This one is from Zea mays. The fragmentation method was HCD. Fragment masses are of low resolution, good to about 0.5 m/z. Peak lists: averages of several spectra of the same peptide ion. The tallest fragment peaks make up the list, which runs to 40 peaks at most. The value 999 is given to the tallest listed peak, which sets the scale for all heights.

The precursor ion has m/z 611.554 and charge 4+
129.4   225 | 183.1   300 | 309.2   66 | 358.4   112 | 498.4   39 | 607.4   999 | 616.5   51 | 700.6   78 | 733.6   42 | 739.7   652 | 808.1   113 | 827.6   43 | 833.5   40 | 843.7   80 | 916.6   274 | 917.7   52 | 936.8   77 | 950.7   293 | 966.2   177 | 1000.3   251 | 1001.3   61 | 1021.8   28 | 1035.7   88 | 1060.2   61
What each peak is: 358.4 (y6++), 916.6 (y15++), 966.2 (y16++), 739.7 (y19+++), 827.6 (y7-NH3+), 309.2 (b3-H2O+)
Top hit: QVVADVGEREEEEEEVRLEAK (90%)
Molecular formula: C101H167N29O41
Explained intensity: 32%
Residues the ladder does not order: Q1-V2, V3-D5, G7-E15, V16-K21